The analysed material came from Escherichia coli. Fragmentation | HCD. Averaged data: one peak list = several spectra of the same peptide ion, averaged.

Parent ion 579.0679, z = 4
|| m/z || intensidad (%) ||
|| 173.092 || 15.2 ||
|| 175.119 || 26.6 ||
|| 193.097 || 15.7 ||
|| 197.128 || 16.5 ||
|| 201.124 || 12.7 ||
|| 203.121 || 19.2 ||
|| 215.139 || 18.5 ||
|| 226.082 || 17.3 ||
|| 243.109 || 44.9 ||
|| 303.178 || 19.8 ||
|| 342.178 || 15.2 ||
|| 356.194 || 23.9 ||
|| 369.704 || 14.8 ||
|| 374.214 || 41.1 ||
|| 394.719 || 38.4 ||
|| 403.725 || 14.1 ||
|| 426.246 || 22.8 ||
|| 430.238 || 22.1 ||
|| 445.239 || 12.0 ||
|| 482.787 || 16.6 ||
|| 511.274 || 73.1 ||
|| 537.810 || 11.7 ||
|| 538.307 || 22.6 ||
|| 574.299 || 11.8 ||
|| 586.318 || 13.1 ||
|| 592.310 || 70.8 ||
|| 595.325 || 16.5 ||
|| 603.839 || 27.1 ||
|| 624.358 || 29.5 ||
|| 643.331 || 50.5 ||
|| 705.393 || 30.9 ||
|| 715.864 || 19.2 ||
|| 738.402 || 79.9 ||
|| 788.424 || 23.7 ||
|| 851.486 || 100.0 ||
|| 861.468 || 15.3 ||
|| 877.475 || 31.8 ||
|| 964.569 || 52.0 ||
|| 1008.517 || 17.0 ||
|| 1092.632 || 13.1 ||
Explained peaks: y8 851.486, y7 738.402, y5 511.274, b6 592.310, y9 964.569, internal-NQ 243.109, b8-H2O++ 394.719, b9 877.475, b7 705.393, y6 624.358, y11++ 603.839, y1 175.119, b4-H2O 356.194, b15++ 788.424, y8++ 426.246, y10-NH3++ 538.307, b9-H2O++ 430.238, y3 303.178, internal-IT 215.139, b10 1008.517, y9++ 482.787, internal-IT-H2O 197.128, y11-NH3++ 595.325, internal-VNQ 342.178, internal-TA 173.092, y7++ 369.704, b8++ 403.725, y10 1092.632, b5 445.239, b6-H2O 574.299
Likeliest peptide: SGKTAFITAMVNQLLNIHAGAR (99%)
Modifications: none | Share of listed intensity explained: 81% | Organism: Escherichia coli | Order not fixed by the main ion series: S1-A5, H18-A19, G20-A21